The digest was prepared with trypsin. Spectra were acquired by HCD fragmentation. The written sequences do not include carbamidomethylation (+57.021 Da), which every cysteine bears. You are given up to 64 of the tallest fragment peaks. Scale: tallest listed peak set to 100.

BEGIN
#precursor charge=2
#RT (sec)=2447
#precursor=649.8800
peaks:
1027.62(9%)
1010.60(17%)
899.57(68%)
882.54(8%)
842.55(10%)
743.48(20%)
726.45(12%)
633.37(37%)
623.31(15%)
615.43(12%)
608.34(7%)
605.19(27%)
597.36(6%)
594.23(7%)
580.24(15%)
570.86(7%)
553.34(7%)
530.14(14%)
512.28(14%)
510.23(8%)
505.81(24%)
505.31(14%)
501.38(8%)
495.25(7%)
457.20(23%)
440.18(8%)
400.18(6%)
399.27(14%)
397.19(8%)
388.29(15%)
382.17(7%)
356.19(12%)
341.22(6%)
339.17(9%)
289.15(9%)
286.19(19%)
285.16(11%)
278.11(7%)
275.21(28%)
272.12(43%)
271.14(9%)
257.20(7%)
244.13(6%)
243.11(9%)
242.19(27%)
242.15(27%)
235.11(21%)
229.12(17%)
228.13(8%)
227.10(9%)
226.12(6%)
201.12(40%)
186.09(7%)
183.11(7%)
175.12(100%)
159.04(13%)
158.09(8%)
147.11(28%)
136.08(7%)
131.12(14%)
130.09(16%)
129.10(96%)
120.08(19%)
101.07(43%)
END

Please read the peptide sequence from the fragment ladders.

The neutral mass calculated from the precursor m/z 649.8800 and charge 2+ is 1297.745 Da.

From a start of water plus a proton (19.018), the y ions read from the C-terminal end:
y1 147.11: +128.09 = K
y2 275.21: +128.10 = K
y3 388.29: +113.08 = L/I
y4 501.38: +113.09 = L/I
y6 743.48: +242.10 = a gap that could be N + Q
y7 842.55: +99.07 = V
y8 899.57: +57.02 = G
y9 1027.62: +128.05 = Q
Delta (MH+ - last y): 271.13 = a gap that could be D + R

The b series is read from the N-terminus and starts from a proton (1.007):
b1 159.04: +158.03 = D with the terminal +43.01
b2 272.12: +113.08 = L/I
b3 400.18: +128.06 = Q
b4 457.20: +57.02 = G

Together the steps give (carb)-DLQGV[gap 242.10]LLKK, with each open stretch written as its mass. L = Leu or Ile.

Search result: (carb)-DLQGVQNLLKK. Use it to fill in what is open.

- QN: calculated 242.102, observed 242.10
Its calculated mass is 1297.735 Da, and the precursor gives 1297.745.

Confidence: strong, 90%
Peak labels:
| m/z | ion |
|---|---|
| 147.11 | y1 +K |
| 275.21 | y2 +K |
| 388.29 | y3 +L |
| 501.38 | y4 +L |
| 743.48 | y6 +QN |
| 842.55 | y7 +V |
| 899.57 | y8 +G |
| 1027.62 | y9 +Q |
| 570.86 | y10++ +L |
| 159.04 | b1 +(carb)-D |
| 272.12 | b2 +L |
| 400.18 | b3 +Q |
| 457.20 | b4 +G |
| 129.10 | y1-H2O |
| 130.09 | y1-NH3 |
| 257.20 | y2-H2O |
| 726.45 | y6-NH3 |
| 882.54 | y8-NH3 |
| 1010.60 | y9-NH3 |
| 505.81 | y9-NH3++ |
| 382.17 | b3-H2O |
| 440.18 | b4-NH3 |
| 244.13 | a2 |
| 285.16 | int. QGV |
| 341.22 | int. NLL |
| 356.19 | int. QNL |
| 101.07 | imm(Q) |